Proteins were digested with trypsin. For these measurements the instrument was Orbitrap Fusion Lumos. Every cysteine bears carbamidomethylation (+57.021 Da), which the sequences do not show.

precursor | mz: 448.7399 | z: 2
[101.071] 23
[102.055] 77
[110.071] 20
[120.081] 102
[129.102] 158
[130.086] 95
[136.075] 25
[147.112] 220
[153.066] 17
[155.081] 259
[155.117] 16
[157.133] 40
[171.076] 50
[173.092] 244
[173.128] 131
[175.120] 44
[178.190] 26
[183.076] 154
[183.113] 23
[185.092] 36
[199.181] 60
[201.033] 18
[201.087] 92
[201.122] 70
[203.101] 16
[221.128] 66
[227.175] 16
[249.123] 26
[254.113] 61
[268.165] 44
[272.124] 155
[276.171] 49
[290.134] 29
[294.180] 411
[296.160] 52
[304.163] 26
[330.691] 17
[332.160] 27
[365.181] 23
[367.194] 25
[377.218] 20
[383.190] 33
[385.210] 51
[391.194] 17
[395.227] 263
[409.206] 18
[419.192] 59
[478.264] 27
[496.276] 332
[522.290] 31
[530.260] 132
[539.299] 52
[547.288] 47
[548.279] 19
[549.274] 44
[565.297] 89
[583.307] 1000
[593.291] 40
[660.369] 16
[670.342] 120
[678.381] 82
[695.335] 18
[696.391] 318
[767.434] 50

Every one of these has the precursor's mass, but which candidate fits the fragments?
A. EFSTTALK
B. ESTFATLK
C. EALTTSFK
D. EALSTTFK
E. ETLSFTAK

Answer: D (EALSTTFK).

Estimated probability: 99%
Assignments:
- 147.11: y1
- 294.18: y2
- 395.23: y3
- 496.28: y4
- 583.31: y5
- 696.39: y6
- 767.43: y7
- 201.09: b2
- 129.10: y1-H2O
- 130.09: y1-NH3
- 276.17: y2-H2O
- 377.22: y3-H2O
- 478.26: y4-H2O
- 565.30: y5-H2O
- 678.38: y6-H2O
- 183.08: b2-H2O
- 296.16: b3-H2O
- 383.19: b4-H2O
- 102.06: a1
- 173.09: a2
- 173.13: internal-LS-CO
- 183.11: internal-LS-H2O
- 185.09: internal-TT-H2O
- 201.12: internal-LS
- 203.10: internal-TT
- 221.13: internal-TF-CO
- 249.12: internal-TF
- 272.12: internal-STT-H2O
- 290.13: internal-STT
- 120.08: imm(F)